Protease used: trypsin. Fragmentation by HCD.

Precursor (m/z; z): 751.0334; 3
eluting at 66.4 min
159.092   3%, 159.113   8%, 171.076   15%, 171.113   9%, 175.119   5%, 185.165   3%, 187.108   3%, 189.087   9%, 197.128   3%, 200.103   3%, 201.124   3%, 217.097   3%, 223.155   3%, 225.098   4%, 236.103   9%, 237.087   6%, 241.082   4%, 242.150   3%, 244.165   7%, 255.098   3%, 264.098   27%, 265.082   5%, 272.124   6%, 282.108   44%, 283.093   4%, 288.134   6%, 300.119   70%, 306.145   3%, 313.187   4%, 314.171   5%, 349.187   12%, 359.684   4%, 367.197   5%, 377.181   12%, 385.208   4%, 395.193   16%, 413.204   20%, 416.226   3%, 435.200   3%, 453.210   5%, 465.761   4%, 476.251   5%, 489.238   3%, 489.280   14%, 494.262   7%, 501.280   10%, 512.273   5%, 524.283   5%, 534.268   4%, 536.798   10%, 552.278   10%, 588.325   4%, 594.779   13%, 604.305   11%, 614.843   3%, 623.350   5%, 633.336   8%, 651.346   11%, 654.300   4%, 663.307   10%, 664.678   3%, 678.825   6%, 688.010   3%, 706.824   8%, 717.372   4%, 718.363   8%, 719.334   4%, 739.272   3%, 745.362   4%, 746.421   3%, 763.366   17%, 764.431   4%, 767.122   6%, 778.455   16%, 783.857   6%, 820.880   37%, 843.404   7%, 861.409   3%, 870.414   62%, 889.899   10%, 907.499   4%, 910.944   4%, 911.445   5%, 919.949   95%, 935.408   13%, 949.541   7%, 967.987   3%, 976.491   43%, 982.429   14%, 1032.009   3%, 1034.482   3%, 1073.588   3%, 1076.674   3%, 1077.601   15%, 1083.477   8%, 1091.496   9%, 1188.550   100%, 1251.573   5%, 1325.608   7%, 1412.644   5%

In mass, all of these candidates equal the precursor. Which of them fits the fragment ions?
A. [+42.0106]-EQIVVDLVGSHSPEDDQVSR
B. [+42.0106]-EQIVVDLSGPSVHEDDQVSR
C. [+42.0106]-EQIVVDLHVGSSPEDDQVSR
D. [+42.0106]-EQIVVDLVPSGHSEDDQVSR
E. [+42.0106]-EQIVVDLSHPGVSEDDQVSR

E; [+42.0106]-EQIVVDLSHPGVSEDDQVSR. Matches among the b and y ions: 14 for A, 16 for B, 14 for C, 15 for D and 21 for E.

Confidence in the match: 0.99
Assigned peaks: {"y11": 1188.550, "y17^2": 919.949, "b2": 300.119, "y16^2": 870.414, "b2-H2O": 282.108, "y18^2": 976.491, "y15^2": 820.880, "b3": 413.204, "y14^2": 763.366, "b3-H2O": 395.193, "y4": 489.280, "y8": 935.408, "y11^2": 594.779, "y5": 604.305, "y12^2": 663.307, "y10": 1091.496, "y13^2": 706.824, "int VS-CO": 159.113, "b4-H2O": 494.262, "y12": 1325.608, "a2": 272.124, "b4": 512.273, "y13": 1412.644, "y1": 175.119, "int DLSH": 453.210, "y17-H2O^2+i": 911.445, "int VVD": 314.171, "a3": 385.208, "parent-NH3^3": 745.362, "y12-H2O^2": 654.300, "y17-H2O^2": 910.944, "b2-NH3": 283.093, "int SH": 225.098, "y6": 719.334, "int VS": 187.108, "y19-NH3^2": 1032.009, "int QI": 242.150, "int LS": 201.124, "y9": 1034.482, "y16-H2O^2": 861.409}